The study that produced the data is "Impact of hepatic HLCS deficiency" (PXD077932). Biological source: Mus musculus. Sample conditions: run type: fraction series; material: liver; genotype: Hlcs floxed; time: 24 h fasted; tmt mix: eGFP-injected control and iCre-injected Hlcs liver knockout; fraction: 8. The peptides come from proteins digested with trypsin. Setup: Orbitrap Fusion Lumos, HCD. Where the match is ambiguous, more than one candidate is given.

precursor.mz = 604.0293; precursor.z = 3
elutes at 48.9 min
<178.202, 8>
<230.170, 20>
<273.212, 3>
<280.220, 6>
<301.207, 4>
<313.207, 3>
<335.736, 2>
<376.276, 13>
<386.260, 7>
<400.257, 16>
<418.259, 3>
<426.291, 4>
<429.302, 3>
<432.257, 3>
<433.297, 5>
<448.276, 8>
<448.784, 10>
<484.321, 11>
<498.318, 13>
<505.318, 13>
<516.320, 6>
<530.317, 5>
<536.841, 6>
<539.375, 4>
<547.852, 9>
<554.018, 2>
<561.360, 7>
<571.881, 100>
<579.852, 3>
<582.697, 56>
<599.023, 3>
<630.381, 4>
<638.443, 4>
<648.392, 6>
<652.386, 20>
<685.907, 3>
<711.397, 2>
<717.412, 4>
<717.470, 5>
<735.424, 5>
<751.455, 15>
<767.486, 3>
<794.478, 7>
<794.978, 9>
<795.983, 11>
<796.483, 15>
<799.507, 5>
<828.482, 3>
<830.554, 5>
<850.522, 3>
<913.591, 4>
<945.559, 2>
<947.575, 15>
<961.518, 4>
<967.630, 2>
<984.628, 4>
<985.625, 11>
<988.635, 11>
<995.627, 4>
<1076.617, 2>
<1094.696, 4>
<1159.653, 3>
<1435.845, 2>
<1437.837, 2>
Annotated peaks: 376.276 y1, 505.318 y2, 652.386 y3, 751.455 y4, 850.522 y5, 947.575 y6, 1076.617 y7, 432.257 b3++, 530.317 b5++, 579.852 b6++, 1159.653 y8-CH4SO, 799.507 b3-CH4SO, 995.627 b5-CH4SO, 1094.696 b6-CH4SO, 582.697 precursor-CH4SO+++, 230.170 cleaved tag
Candidate: [TMT6plex]-K[TMT6plex]M[Oxidation]EPVVFEK[TMT6plex] 0.99
PTMs: a TMT 6/10/11-plex tag on the N-terminus, a TMT 6/10/11-plex tag on K1, oxidation on M2 and a TMT 6/10/11-plex tag on K9
Error: -1.0 ppm
Explained intensity: 33%
Cleavages seen: 7 of 8
Protein: Stromal membrane-associated protein 2 (Smap2, Q7TN29)
Precursor neutral mass: 1809.066 Da